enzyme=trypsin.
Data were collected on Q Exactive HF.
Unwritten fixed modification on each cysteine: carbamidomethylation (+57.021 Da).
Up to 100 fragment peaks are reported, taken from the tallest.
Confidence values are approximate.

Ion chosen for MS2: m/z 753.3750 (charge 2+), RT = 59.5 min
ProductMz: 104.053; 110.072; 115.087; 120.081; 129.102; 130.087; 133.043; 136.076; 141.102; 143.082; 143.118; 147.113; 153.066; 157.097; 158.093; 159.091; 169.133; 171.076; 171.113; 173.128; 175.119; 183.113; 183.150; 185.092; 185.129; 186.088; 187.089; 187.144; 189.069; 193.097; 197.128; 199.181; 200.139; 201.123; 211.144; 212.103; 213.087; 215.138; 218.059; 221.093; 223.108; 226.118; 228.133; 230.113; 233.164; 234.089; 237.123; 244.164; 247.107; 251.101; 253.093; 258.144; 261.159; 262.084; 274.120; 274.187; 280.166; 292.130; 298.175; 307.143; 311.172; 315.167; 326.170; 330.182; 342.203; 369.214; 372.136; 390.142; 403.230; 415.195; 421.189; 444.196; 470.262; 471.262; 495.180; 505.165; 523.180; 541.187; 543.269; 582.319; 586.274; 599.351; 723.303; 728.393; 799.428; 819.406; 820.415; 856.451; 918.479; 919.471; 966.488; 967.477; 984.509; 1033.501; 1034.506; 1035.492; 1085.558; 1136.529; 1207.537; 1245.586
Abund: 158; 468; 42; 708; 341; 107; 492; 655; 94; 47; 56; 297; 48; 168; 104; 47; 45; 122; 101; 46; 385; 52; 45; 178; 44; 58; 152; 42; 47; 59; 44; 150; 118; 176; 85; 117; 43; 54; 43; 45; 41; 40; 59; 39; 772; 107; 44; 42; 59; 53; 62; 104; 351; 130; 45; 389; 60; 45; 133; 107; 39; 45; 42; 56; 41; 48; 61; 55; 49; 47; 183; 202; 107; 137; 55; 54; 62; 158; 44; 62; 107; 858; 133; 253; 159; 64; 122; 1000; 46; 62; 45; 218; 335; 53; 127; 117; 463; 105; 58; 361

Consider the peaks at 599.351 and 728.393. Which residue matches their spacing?
The difference is 129.042, which corresponds to glutamate (E), residue mass 129.043.

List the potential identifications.
FICTQGAEPVEVR
Confidence: 0.99

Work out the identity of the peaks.
- y8, 856.451
- y5, 599.351
- a2, 233.164
- imm. F, 120.081
- imm. C(cam), 133.043
- y10, 1085.558
- y2, 274.187
- y1, 175.119
- y11, 1245.586
- b2, 261.159
- y9, 984.509
- y6, 728.393
- y9-NH3, 967.477
- b3, 421.189
- y7, 799.428
- int. CT, 262.084
- int. TQ-H2O, 212.103
- int. CT-CO, 234.089
- y1-NH3, 158.093
- y5-NH3, 582.319
- int. CTQ-H2O, 372.136
- int. QG, 186.088
- int. CTQ, 390.142
- y3, 403.230
- int. IC, 274.120
- int. PV-CO, 169.133
- int. PV, 197.128
- int. EPV, 326.170
- int. TQ, 230.113

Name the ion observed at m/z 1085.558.
The peak at m/z 1085.558 is assigned to y10, which represents the last 10 residues (TQGAEPVEVR), charge 1+.

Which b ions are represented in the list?
b2 and b3.